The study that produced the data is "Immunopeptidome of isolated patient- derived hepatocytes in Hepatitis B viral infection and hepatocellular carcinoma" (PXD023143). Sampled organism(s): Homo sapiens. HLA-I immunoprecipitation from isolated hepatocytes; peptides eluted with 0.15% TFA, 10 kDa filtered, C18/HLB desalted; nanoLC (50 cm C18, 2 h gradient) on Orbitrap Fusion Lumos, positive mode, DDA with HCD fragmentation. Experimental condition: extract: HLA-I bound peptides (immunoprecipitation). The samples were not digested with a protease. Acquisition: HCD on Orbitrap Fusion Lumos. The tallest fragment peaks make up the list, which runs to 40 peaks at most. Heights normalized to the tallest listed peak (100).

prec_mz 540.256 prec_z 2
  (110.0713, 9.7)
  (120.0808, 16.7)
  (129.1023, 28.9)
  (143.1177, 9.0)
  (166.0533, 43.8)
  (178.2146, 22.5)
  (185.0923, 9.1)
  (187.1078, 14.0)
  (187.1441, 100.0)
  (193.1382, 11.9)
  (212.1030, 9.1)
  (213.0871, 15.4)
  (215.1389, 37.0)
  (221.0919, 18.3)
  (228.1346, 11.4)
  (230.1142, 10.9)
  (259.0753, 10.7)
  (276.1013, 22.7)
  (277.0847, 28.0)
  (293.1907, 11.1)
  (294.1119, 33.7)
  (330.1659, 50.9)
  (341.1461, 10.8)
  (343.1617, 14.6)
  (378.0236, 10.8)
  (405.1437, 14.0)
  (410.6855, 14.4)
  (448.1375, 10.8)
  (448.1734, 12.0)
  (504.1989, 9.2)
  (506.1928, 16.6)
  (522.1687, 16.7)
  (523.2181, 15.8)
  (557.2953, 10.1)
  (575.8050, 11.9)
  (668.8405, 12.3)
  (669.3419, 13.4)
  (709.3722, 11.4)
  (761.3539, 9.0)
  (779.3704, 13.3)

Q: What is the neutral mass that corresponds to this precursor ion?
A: 1078.497 Da, found by subtracting 1.00728 from the m/z and multiplying the difference by 2.

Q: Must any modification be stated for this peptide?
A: Yes. On the peptide: oxidation on M9.

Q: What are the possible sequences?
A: TLDVQTQQM[Oxidation]
Probability: 0.99
Not ruled out: -

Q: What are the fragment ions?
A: y1 (166.05), y2 (294.11), y4 (523.22), b2 (215.14), b3 (330.17), b5 (557.30), y2-CH4SO (230.11), y2-H2O (276.10), y2-NH3 (277.08), y3-NH3 (405.14), y4-NH3 (506.19), a2 (187.14), int(VQ) (228.13), int(DVQ) (343.16)

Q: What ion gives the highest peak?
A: m/z 187.1441, ion a2, the first 2 residues (TL), charge 1+, minus CO.

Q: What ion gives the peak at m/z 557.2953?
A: The signal at m/z 557.2953 corresponds to b5, namely the first 5 residues (TLDVQ), charge 1+.

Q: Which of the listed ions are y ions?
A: y1, y2 and y4.